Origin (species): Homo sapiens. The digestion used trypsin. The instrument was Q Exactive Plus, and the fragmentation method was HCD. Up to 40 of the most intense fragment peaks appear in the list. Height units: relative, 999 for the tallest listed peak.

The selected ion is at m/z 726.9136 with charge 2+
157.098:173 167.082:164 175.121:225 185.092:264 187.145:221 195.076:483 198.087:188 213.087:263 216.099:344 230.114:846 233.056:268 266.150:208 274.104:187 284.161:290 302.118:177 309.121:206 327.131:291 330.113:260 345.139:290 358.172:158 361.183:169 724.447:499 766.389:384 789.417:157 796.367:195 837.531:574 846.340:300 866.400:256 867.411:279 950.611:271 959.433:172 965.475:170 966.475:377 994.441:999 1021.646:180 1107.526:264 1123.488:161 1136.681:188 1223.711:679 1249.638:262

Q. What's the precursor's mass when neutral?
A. It is 1451.813 Da, since (m/z − 1.00728) × 2 gives that value.

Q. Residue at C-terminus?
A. Lysine (K)

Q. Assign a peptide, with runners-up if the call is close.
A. TQSDAIITQQLVK(+8)
Confidence: confident
Competing matches: -

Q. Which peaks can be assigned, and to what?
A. 213.087 [b2-NH3+], 230.114 [b2+], 274.104 [SDA internal], 358.172 [TQQ internal], 724.447 [y6+], 837.531 [y7+], 950.611 [y8+], 1021.646 [y9+], 1136.681 [y10+], 1223.711 [y11+]

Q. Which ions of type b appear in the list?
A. b2.

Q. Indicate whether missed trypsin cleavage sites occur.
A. None.

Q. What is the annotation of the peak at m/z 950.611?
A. It is y8+ at m/z 950.611: the last 8 residues (IITQQLVK), charge 1+.